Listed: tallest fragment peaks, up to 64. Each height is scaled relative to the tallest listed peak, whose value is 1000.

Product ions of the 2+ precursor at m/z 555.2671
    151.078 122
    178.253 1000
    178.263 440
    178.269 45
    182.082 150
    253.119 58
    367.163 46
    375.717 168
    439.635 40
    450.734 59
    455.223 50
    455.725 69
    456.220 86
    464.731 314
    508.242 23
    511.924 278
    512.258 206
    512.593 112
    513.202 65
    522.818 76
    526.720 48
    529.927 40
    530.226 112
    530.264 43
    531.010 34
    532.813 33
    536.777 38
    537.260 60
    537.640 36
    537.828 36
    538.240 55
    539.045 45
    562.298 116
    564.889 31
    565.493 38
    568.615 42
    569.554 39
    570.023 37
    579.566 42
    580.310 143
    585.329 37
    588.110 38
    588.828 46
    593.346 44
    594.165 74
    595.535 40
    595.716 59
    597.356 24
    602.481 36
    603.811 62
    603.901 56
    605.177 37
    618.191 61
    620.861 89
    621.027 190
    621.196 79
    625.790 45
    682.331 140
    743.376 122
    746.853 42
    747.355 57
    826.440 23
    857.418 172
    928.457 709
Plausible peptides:
1) DHLTIYNAY (confidence 99%)
Monoisotopic mass: 1108.5189 Da
Mass error: +0.7 ppm
Share of listed intensity explained: 32%
Backbone bonds with an ion: 4 of 8
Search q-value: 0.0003
Order not shown by the fragments: D1-I5
Fragment annotation:
    151.078 122 "unassigned"
    178.253 1000 "unassigned"
    178.263 440 "unassigned"
    178.269 45 "unassigned"
    182.082 150 "y1"
    253.119 58 "y2"
    367.163 46 "y3"
    375.717 168 "unassigned"
    439.635 40 "unassigned"
    450.734 59 "unassigned"
    455.223 50 "unassigned"
    455.725 69 "b8-H2O²⁺"
    456.220 86 "b8-NH3²⁺"
    464.731 314 "b8²⁺"
    508.242 23 "unassigned"
    511.924 278 "unassigned"
    512.258 206 "unassigned"
    512.593 112 "unassigned"
    513.202 65 "y4-NH3"
    522.818 76 "unassigned"
    526.720 48 "unassigned"
    529.927 40 "unassigned"
    530.226 112 "y4"
    530.264 43 "unassigned"
    531.010 34 "unassigned"
    532.813 33 "unassigned"
    536.777 38 "unassigned"
    537.260 60 "unassigned"
    537.640 36 "unassigned"
    537.828 36 "unassigned"
    538.240 55 "unassigned"
    539.045 45 "unassigned"
    562.298 116 "b5-H2O"
    564.889 31 "unassigned"
    565.493 38 "unassigned"
    568.615 42 "unassigned"
    569.554 39 "unassigned"
    570.023 37 "unassigned"
    579.566 42 "unassigned"
    580.310 143 "b5"
    585.329 37 "unassigned"
    588.110 38 "unassigned"
    588.828 46 "unassigned"
    593.346 44 "unassigned"
    594.165 74 "unassigned"
    595.535 40 "unassigned"
    595.716 59 "unassigned"
    597.356 24 "unassigned"
    602.481 36 "unassigned"
    603.811 62 "unassigned"
    603.901 56 "unassigned"
    605.177 37 "unassigned"
    618.191 61 "unassigned"
    620.861 89 "unassigned"
    621.027 190 "unassigned"
    621.196 79 "unassigned"
    625.790 45 "unassigned"
    682.331 140 "unassigned"
    743.376 122 "b6"
    746.853 42 "unassigned"
    747.355 57 "unassigned"
    826.440 23 "unassigned"
    857.418 172 "b7"
    928.457 709 "b8"

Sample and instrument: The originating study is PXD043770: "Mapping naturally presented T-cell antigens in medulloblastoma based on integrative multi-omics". Species sampled: Homo sapiens. Conditions of this sample: material: brain tumor tissue; clinical group: medulloblastoma; extract: HLA class I immunoprecipitation (W6/32). Enzyme field: none; sample not digested. Spectra were recorded on Orbitrap Fusion Lumos using CID fragmentation.